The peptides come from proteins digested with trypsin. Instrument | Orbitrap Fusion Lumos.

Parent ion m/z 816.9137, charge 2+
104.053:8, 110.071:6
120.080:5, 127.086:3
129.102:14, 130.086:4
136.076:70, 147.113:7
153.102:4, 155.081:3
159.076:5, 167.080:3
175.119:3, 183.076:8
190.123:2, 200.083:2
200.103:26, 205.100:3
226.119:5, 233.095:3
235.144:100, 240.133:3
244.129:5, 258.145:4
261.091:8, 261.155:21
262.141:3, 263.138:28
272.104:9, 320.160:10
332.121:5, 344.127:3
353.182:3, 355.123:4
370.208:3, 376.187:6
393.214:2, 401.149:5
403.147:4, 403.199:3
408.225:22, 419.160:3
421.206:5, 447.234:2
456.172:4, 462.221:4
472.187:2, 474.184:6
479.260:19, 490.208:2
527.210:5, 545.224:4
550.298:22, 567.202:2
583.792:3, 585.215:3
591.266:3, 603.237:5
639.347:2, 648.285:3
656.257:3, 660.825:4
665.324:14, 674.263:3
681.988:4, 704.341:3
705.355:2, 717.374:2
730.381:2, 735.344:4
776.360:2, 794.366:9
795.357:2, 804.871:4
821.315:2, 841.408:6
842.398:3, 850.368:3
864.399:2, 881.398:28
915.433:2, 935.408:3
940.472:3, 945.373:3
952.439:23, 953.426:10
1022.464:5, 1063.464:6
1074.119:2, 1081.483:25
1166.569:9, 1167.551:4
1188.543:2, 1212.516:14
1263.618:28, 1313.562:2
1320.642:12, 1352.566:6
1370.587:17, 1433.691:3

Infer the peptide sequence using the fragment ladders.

Precursor at m/z 816.9137 and 2+, hence neutral mass 1631.813 Da.

y series (read from the C-terminus; start 19.018, water plus a proton):
y1 147.113: +128.095 = K
y2 262.141: +115.028 = D
y4 462.221: +200.080 = maybe A + E; order not shown
y5 591.266: +129.045 = E
y6 704.341: +113.075 = L/I
y7 841.408: +137.067 = H
y8 940.472: +99.064 = V
y10 1166.569: +226.097 = maybe E + P; order not shown
y11 1263.618: +97.049 = P
y12 1320.642: +57.024 = G
Taking the last y ion from MH+ leaves 312.18 = an open gap

The b-ion series, read from the N-terminus, with a start of 1.007 (one proton):
b2 200.103: +199.096 = maybe A + Q; order not shown
b4 370.208: +170.105 = maybe A + V, or G + L/I; order not shown

From b 200.103, y 1320.642 and the neutral mass: 113.08 = L/I

Together the steps give {199.096}LGP{226.097}VHLE{200.080}DK, with each open stretch written as its mass. Read L as L or I.

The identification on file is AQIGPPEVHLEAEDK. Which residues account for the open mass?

AQ accounts for the 199.096 gap (calc. 199.096).
PE accounts for the 226.097 gap (calc. 226.095).
AE accounts for the 200.080 gap (calc. 200.080).
Whole peptide: calculated 1631.816 Da, measured 1631.813.

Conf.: confident
Fragment assignments: 110.071 imm. H; 129.102 y1-H2O; 130.086 y1-NH3; 147.113 y1; 183.076 b2-NH3; 200.103 b2; 244.129 y2-H2O; 262.141 y2; 353.182 b4-NH3; 370.208 b4; 421.206 y7++; 462.221 y4; 583.792 y10++; 591.266 y5; 660.825 y12++; 704.341 y6; 717.374 y13++; 735.344 b14-NH3++; 841.408 y7; 940.472 y8; 1166.569 y10; 1263.618 y11; 1320.642 y12